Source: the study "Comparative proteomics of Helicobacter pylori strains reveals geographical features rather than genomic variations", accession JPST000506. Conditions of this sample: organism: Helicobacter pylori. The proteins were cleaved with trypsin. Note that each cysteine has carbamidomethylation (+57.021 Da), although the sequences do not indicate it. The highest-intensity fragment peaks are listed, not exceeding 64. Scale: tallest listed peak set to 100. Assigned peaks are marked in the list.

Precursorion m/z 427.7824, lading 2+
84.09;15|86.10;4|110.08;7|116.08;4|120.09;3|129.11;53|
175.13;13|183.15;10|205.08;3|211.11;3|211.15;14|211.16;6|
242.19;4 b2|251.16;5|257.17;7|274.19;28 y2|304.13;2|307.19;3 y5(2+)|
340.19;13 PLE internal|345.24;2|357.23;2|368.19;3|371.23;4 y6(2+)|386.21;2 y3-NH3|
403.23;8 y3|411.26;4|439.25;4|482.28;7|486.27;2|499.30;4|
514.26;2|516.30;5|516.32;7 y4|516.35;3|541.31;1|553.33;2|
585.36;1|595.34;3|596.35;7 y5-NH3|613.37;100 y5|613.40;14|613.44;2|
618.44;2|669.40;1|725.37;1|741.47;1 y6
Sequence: LKPLEVR (0.90)
Mods: none
Precursor error: +13.7 ppm
Cleavages seen: 5 of 6
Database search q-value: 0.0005
Protein: Membrane protein insertase YidC (yidC, O25989)
Protein positions: 137-143
Organism: Helicobacter pylori
Order not fixed by the main ion series: V6-R7